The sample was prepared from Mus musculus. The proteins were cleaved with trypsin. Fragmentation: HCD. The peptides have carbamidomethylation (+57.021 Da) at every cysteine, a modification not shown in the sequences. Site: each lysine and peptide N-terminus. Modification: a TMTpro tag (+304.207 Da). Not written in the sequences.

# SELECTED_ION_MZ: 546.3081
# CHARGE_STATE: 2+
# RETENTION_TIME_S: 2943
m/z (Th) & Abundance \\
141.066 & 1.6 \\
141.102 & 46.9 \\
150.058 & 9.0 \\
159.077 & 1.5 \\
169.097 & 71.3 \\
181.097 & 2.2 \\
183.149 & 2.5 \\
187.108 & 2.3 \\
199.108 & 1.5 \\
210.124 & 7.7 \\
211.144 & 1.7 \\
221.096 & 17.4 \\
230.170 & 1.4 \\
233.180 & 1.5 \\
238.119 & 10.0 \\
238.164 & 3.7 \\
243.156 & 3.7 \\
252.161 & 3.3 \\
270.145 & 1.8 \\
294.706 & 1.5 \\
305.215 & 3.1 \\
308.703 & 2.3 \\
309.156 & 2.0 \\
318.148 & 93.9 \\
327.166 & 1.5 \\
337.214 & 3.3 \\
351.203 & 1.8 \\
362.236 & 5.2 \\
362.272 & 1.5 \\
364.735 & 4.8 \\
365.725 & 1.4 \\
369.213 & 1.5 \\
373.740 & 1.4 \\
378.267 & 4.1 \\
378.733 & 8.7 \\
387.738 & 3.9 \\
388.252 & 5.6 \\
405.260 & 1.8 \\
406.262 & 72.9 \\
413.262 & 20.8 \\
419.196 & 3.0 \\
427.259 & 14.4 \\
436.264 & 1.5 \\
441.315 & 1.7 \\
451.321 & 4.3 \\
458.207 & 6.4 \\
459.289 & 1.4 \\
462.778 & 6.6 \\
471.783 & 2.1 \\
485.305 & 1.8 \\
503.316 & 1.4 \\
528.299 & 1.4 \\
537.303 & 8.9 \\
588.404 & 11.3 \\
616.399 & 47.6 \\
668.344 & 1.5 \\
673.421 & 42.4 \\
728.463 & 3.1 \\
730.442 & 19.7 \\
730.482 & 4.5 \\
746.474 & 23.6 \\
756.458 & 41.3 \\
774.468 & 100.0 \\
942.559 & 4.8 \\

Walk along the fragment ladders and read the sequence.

The 2+ precursor at m/z 546.3081 corresponds to a neutral mass of 1090.602 Da.

We read the y series from the C-terminus, starting from water plus a proton (19.018):
y1 150.058: +131.040 = M
y2 221.096: +71.038 = A
y3 318.148: +97.052 = P
y4 419.196: +101.048 = T
Subtract the last y ion from the whole peptide (MH+): 672.41 = an unread stretch

Reading the b ions from the N-terminus, with a proton (1.007) as the start:
b1 406.262: +405.255 = T with the terminal +304.21
b2 503.316: +97.054 = P
b3 616.399: +113.083 = L/I
b4 673.421: +57.022 = G
b5 774.468: +101.047 = T
b7 942.559: +168.091 = a gap consistent with A + P
From: last b ion; to: whole peptide (MH+ - H2O); difference: 131.04 = M

Record: peptide TPIGTPAM, matched; mass 1090.602 Da, calculated. These steps cannot tell L from I.

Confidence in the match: 0.99
Ions assigned: 774.468 b5 | 318.148 y3 | 406.262 b1 | 169.097 PA internal | 616.399 b3 | 141.102 PA-CO internal | 673.421 b4 | 756.458 b5-H2O | 746.474 a5 | 221.096 y2 | 588.404 a3 | 150.058 y1 | 537.303 prec-H2O²⁺ | 458.207 y5-H2O | 942.559 b7 | 378.267 a1 | 305.215 cleaved tag | 419.196 y4 | 183.149 PI-CO internal | 181.097 TP-H2O internal | 270.145 TPA internal | 485.305 b2-H2O | 211.144 PI internal | 141.066 GT-H2O internal | 159.077 GT internal | 369.213 PIGT internal | 199.108 TP internal | 327.166 GTPA internal | 668.344 y7-H2O | 503.316 b2